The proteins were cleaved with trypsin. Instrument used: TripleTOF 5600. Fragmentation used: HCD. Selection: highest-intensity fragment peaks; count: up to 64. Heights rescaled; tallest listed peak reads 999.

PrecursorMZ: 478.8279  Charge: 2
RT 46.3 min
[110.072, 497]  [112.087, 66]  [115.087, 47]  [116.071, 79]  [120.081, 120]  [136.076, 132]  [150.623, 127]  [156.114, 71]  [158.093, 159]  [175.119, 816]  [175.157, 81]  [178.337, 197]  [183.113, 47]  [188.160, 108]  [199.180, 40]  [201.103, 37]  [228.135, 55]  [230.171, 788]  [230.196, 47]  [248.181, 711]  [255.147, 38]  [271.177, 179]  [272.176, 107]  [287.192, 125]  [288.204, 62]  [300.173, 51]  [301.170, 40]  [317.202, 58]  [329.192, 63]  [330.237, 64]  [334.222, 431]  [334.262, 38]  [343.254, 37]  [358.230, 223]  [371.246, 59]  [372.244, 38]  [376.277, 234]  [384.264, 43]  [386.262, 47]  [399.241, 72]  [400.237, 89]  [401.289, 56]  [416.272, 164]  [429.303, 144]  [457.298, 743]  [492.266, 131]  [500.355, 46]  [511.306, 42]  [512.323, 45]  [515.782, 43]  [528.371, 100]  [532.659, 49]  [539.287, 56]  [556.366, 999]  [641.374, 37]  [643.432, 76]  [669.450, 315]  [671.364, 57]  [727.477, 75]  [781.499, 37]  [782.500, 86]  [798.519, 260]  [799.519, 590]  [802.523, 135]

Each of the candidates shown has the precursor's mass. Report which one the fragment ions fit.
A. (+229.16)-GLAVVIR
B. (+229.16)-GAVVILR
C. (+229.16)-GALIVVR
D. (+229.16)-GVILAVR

Best fit: B

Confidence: 99%
Explained peaks: y1 (175.119); y2 (288.204); y3 (401.289); y4 (500.355); b1 (287.192); b2 (358.230); b3 (457.298); b4 (556.366); b5 (669.450); y1-17 (158.093); y2-17 (271.177); y3-17 (384.264); a2 (330.237); a3 (429.303); a4 (528.371); Imm-R-17 (112.087); tag ion (230.171)